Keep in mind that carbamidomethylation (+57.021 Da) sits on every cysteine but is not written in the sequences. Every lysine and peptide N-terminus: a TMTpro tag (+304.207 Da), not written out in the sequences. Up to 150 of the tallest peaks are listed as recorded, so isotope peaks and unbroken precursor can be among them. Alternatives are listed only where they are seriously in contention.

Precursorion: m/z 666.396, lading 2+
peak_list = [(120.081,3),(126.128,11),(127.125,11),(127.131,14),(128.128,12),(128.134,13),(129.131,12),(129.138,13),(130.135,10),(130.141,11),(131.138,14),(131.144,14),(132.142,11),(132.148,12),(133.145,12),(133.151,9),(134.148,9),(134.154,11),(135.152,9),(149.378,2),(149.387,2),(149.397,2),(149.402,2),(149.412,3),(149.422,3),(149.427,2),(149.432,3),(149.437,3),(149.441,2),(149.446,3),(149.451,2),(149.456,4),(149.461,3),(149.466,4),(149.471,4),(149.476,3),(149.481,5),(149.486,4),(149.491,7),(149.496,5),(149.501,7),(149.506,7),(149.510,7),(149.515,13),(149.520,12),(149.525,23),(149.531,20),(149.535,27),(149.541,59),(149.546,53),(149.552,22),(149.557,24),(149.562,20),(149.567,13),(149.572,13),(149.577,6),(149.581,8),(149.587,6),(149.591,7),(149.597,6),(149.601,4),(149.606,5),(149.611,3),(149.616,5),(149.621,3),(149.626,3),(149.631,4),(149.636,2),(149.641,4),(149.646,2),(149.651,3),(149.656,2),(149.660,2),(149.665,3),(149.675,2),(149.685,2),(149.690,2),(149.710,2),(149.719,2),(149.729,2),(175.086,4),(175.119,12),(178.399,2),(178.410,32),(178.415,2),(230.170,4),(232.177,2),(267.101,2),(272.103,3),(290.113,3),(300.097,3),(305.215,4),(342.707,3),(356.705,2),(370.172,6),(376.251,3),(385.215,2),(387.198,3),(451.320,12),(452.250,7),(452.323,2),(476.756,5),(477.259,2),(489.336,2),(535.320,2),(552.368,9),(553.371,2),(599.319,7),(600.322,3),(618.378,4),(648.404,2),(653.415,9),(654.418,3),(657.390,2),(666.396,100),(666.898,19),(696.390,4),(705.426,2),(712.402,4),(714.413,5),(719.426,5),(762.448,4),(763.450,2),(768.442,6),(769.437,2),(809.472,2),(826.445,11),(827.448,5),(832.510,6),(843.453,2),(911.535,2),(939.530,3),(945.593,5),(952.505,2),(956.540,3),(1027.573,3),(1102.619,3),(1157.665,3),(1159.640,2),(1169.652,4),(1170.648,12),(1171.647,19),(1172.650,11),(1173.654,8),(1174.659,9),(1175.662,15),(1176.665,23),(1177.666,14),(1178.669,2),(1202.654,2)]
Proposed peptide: ALETILPDR (prob. 0.50); alternatively other (prob. 0.50)
Measured neutral mass: 1330.777 Da
Assigned peaks:
ion	m/z
y1	175.12
y3	387.20
y6	714.41
y7	843.45
y8	956.54
b1	376.25
b2	489.34
b3	618.38
b4	719.43
b5	832.51
b6	945.59
b8	1157.67
y3-NH3	370.17
parent-H2O²⁺	657.39
parent²⁺	666.40
whole tag	305.22
reporter	126.13
reporter	127.13
reporter	127.13
reporter	128.13
reporter	128.13
reporter	129.13
reporter	129.14
reporter	130.14
reporter	130.14
reporter	131.14
reporter	131.14
reporter	132.14
reporter	132.15
reporter	133.15
reporter	133.15
reporter	134.15
reporter	134.15
reporter	135.15
parent²⁺ M+1	666.90

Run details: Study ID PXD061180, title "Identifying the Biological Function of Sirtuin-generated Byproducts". The specimen is from Homo sapiens. Experimental condition: strain: HCT116; material: cell lysate; extract: soluble fraction after 48-58 °C heat gradient; multiplexed treatments: water control, O-acetyl-ADP-ribose, ADP-ribose, nicotinamide, NAD, AMP (1 mM each). Enzyme used for proteolysis: trypsin. Spectra from Orbitrap Fusion Lumos, fragmentation method HCD.